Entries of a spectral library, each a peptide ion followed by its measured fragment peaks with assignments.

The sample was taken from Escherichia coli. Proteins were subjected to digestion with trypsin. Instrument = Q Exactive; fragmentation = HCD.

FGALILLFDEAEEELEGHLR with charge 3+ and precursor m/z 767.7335
(159.092,11)
(175.119,30) = y1
(177.101,14) = a2
(185.128,6) = internal AL
(186.879,5)
(197.129,6)
(199.181,52) = internal LI-CO
(200.205,5)
(201.124,6)
(205.097,80) = b2
(217.081,6) = internal DE-CO
(224.978,6)
(227.176,43) = internal LI
(230.598,8)
(231.113,8)
(233.164,19) = internal LF-CO
(235.107,7) = internal FD-CO
(241.083,8)
(242.149,20) = internal GAL
(245.075,12) = internal DE
(261.160,8) = internal LF
(263.103,13) = internal FD
(276.134,100) = b3
(288.203,12) = y2
(315.180,10)
(316.115,12) = internal DEA
(318.182,9)
(327.241,9)
(329.230,5)
(340.261,15) = internal LIL
(344.198,20)
(355.233,14) = internal GALI
(358.161,5)
(361.224,23) = a4
(376.186,9) = internal LFD
(389.218,27) = b4
(392.146,9) = internal FDE
(457.282,17)
(463.183,8) = internal FDEA
(474.307,16) = a5
(482.282,42) = y4
(502.303,18) = b5
(593.310,6) = y5-H2O
(611.326,32) = y5
(615.385,13) = b6
(719.343,6)
(724.415,24) = y6
(787.361,17) = y13++
(835.428,7)
(843.914,6) = y14++
(844.401,6)
(853.442,29) = y7
(854.456,9)
(964.495,6) = y8-H2O
(982.500,34) = y8
(1111.538,38) = y9
(1164.573,7) = y10-H2O
(1182.577,27) = y10
(1311.617,21) = y11
(1426.643,29) = y12
(1573.701,23) = y13
(1686.785,9) = y14
(2192.687,7)
(2292.276,7)
Certainty: very high

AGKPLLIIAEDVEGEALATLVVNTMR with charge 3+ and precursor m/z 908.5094
(187.071,18) = internal EG
(187.106,9)
(187.144,7)
(201.086,19) = internal AE
(211.144,17) = internal PL
(219.113,11)
(227.175,10) = internal LL
(257.160,6) = b3
(258.108,12) = internal GEA
(268.165,7)
(298.105,9) = internal AED-H2O
(306.160,8) = y2
(316.113,29) = internal AED
(324.226,26) = internal PLL
(370.246,9)
(387.189,7)
(395.166,6)
(407.208,11) = y3
(415.178,10)
(429.197,12) = internal IAED
(437.314,17) = internal PLLI
(440.317,10)
(452.322,8) = internal KPLL
(467.296,6) = b5
(504.222,9) = y4-NH3
(509.346,9)
(521.250,37) = y4
(528.267,12)
(544.228,7)
(550.395,10) = internal PLLII
(580.383,23) = b6
(601.248,6)
(620.319,63) = y5
(621.072,6)
(622.433,8)
(693.465,42) = b7
(719.385,100) = y6
(730.294,12)
(801.323,8)
(806.545,30) = b8
(832.465,54) = y7
(865.520,7)
(877.591,16) = b9
(914.417,8)
(933.517,99) = y8
(986.543,13) = y9-H2O
(1004.554,97) = y9
(1006.576,17)
(1117.642,37) = y10
(1121.657,17) = b11
(1170.636,8)
(1188.688,26) = y11
(1189.676,16)
(1220.719,9) = b12
(1237.653,7)
(1309.690,8)
(1315.640,10)
(1349.781,8) = b13
(1351.755,7)
(1374.737,21) = y13
(1376.785,7)
(1503.780,8) = y14
(1504.788,9) = y14 isotope
(1606.843,9) = b16
Certainty: very high

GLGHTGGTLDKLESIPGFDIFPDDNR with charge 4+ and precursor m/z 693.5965
(200.139,6) = a3
(201.123,7) = internal SI
(209.103,6)
(213.086,6) = internal PD
(228.134,9) = b3
(234.123,8)
(251.150,25)
(272.136,8) = y2-NH3
(280.165,6)
(288.203,5)
(289.161,49) = y2
(299.171,8)
(302.150,10) = internal PGF
(308.637,23) = y5++
(322.187,10)
(324.179,7)
(337.198,7) = a4
(364.117,7)
(365.192,6) = b4
(404.188,21) = y3
(409.211,5)
(416.262,6)
(417.176,80) = internal PGFD
(437.214,12)
(451.229,19)
(466.241,8) = b5
(479.752,6)
(517.309,21)
(519.214,16) = y4
(522.304,11)
(530.261,6) = internal PGFDI
(533.267,16)
(550.298,56)
(574.252,6)
(588.346,37)
(599.241,6) = y5-NH3
(616.268,100) = y5
(646.352,16)
(674.847,6) = b14-H2O++
(683.850,6) = b14++
(726.395,6)
(731.388,6) = b15-H2O++
(732.878,6)
(733.374,9)
(740.395,6) = b15++
(751.409,25)
(759.439,7)
(760.437,14)
(763.335,36) = y6
(794.416,5) = b9
(808.430,67) = b17-H2O++
(829.456,7)
(847.466,5)
(861.431,5)
(876.422,8) = y7
(909.441,11) = b10
(926.473,5)
(948.475,5) = b19++
(955.498,36)
(976.508,11)
(1038.535,9)
(1123.546,5)
(1461.768,7) = b15-H2O
(1479.779,14) = b15
Certainty: very high